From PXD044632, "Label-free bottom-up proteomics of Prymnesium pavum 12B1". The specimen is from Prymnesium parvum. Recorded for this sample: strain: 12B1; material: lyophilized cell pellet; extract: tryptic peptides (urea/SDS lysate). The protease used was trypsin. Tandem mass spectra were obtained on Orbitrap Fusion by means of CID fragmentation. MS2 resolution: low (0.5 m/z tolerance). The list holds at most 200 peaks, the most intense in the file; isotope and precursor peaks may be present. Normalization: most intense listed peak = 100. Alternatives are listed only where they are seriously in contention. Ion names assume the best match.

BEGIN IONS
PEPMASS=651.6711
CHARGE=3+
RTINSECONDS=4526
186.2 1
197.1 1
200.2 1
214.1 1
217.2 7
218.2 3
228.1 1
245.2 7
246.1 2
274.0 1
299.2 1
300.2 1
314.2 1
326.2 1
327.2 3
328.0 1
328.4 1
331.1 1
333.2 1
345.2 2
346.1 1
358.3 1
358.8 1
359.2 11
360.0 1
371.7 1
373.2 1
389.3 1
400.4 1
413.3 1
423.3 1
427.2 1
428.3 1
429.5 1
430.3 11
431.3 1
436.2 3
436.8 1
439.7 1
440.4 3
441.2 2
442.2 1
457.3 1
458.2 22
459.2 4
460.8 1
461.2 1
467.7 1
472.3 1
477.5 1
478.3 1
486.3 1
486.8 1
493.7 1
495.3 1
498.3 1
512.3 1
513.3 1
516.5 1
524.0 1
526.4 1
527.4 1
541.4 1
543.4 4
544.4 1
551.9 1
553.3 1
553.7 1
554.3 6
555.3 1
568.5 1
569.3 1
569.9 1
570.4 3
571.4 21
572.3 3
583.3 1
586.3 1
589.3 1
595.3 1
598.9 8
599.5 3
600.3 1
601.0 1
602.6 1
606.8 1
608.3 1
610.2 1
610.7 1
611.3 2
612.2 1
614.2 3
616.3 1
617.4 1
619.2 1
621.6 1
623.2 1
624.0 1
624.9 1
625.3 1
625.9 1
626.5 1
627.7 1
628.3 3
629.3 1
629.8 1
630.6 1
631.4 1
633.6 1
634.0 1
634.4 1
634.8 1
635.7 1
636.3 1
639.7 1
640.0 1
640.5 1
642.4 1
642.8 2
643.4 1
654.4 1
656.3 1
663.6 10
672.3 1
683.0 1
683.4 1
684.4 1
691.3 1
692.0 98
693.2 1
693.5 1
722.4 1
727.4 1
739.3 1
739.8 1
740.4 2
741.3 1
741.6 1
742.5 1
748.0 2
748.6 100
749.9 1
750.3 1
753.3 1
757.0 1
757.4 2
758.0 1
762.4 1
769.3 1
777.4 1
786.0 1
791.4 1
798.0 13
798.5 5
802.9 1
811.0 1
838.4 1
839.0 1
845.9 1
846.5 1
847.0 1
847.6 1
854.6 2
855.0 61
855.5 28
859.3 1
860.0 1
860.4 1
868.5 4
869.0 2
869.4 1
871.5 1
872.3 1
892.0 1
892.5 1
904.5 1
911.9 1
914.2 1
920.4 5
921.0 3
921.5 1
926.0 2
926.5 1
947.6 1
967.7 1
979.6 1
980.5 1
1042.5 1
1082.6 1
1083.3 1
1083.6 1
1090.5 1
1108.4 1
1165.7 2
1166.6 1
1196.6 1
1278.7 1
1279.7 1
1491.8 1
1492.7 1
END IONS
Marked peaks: 436.2 [y8(2+)] | 598.9 [y11(2+)] | 663.6 [y12(2+)] | 692.0 [y13(2+)] | 748.6 [y14(2+)] | 798.0 [y15(2+)] | 855.0 [y16(2+)] | 570.4 [y16(3+)] | 920.4 [y17(2+)] | 614.2 [y17(3+)] | 245.2 [b2] | 359.2 [b3] | 458.2 [b4] | 571.4 [b5] | 628.3 [b6] | 868.5 [b16(2+)] | 440.4 [b4-H2O] | 554.3 [b5-NH3] | 611.3 [b6-NH3] | 740.4 [b7-NH3] | 217.2 [a2] | 430.3 [a4] | 543.4 [a5] | 360.0 [b3+i] | 459.2 [b4+i] | 555.3 [b5-NH3+i] | 572.3 [b5+i] | 612.2 [b6-NH3+i] | 629.3 [b6+i] | 741.3 [b7-NH3+i]
Proposed peptide: IMNVIGEPIDERGPVDAK, 99%
PTMs: none; Elemental formula: C84H141N23O28S; Theoretical neutral mass: 1952.0037 Da; Precursor mass error: -6.3 ppm; Species: Prymnesium parvum; Neutral mass: 1951.991 Da; Residues the ladder does not order: P8-D10, E11-D16, A17-K18